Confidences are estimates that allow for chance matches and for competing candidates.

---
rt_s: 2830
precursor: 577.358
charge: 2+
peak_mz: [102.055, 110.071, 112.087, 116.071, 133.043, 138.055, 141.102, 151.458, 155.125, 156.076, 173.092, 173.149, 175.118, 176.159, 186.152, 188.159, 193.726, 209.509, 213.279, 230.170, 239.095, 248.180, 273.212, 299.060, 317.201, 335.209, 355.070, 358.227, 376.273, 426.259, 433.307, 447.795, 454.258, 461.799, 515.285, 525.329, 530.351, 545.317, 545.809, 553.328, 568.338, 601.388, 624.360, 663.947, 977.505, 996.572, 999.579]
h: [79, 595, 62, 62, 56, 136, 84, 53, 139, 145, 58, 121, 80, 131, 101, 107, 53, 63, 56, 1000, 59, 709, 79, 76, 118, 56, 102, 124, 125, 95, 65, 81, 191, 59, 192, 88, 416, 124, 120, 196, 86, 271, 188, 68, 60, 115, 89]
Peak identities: {"376.273": "y(1)", "530.351": "y(3)", "601.388": "y(4)", "317.201": "b(1)", "454.258": "b(2)", "553.328": "b(3)", "624.360": "b(4)", "426.259": "a(2)", "525.329": "a(3)", "110.071": "immonium H", "230.170": "tag ion"}
Suggested sequence: [TMT6plex]-SHVAPGK[TMT6plex]
Confidence: fairly confident
Modifications: a TMT 6/10/11-plex tag on the N-terminus and a TMT 6/10/11-plex tag on K7 | Monoisotopic mass: 1152.7021 Da | Intensity explained: 46% | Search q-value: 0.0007 | Taxon: Equus caballus | Specificity: one end was not made by the enzyme

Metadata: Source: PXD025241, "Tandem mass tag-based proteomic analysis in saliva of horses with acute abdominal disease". Origin (species): Equus caballus. Sample details: material: saliva; mixed conditions: acute abdominal disease and healthy horses with pooled internal standard. Proteins were cut into peptides with trypsin. Recorded on Q Exactive Plus.